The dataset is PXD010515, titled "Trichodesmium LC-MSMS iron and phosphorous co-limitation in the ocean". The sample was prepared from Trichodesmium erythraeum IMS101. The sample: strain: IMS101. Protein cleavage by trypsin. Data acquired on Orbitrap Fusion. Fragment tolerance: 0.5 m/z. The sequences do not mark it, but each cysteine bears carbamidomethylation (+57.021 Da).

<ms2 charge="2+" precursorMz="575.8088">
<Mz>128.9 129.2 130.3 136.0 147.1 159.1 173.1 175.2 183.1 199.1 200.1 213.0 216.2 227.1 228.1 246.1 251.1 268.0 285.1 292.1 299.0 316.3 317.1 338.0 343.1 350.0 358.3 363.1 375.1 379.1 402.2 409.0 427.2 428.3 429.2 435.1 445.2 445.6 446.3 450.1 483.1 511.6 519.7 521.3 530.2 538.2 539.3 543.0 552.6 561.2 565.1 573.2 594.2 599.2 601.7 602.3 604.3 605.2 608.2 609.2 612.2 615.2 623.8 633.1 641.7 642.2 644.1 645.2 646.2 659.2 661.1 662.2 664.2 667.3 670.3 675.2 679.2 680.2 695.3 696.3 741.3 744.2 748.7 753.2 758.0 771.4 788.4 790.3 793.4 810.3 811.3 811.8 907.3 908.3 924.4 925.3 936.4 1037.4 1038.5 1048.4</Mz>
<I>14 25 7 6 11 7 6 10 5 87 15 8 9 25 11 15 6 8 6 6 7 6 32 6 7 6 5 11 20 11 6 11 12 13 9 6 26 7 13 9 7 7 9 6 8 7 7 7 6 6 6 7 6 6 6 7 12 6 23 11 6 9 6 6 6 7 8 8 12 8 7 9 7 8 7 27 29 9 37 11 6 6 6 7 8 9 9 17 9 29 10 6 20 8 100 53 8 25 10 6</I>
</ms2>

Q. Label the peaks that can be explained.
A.
mz,ion
147.1,y1 +K
246.1,y2 +V
317.1,y3 +A
445.2,y4 +Q
608.2,y5 +Y
695.3,y6 +S
810.3,y7 +D
924.4,y8 +N
1037.4,y9 +L
227.1,b2 +IL
427.2,y4-H2O
907.3,y8-NH3
199.1,a2
428.3,a4 or y4-NH3
136.0,immonium Y
609.2,y5 13C
696.3,y6 13C
811.3,y7 13C
908.3,y8-NH3 13C
925.3,y8 13C
1038.5,y9 13C

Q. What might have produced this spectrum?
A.
  ILNDSYQAVK (near certain)

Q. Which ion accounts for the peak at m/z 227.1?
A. That peak, m/z 227.1, is b2: the first 2 residues (IL), charge 1+.

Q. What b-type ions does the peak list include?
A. b2.

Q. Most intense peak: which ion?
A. Peak at m/z 924.4, assigned y8: the last 8 residues (NDSYQAVK), charge 1+.